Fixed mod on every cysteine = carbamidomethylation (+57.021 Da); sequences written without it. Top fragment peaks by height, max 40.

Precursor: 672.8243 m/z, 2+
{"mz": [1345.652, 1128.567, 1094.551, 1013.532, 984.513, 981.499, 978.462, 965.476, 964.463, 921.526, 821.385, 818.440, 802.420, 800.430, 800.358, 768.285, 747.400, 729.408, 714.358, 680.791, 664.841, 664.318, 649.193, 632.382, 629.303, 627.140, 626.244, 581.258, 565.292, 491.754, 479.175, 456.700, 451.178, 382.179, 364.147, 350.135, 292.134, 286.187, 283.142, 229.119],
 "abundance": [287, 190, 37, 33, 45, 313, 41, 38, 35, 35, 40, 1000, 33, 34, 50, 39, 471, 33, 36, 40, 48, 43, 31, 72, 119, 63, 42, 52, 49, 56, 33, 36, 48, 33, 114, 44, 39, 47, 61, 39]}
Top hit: SEFYADEISKR [secure, 99%]
Modifications: none
Formula: C59H89N15O21
Intensity explained: 65%
Cleavages seen: 6 of 10
Precursor neutral mass: 1343.634 Da
Residues whose order the peaks leave open: E7-R11
Assignments: 286.187 = y2-NH3, 350.135 = int. YAD, 364.147 = b3, 382.179 = int. FYA, 479.175 = int. YADE, 629.303 = y10++, 632.382 = y5, 664.318 = prec-NH3++, 747.400 = y6, 800.430 = y7-H2O, 818.440 = y7, 964.463 = y8-NH3, 981.499 = y8, 1128.567 = y9

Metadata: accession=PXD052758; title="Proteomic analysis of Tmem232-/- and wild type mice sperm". The origin of the sample is Mus musculus. The sample: material: sperm from caudal epididymis; time: 8 weeks old; multiplexed genotypes: Tmem232 knockout and wild type. Cleaved with trypsin. Data were collected on timsTOF Pro. Fragment m/z values are singly charged equivalents where a charge could be assigned, and as recorded otherwise.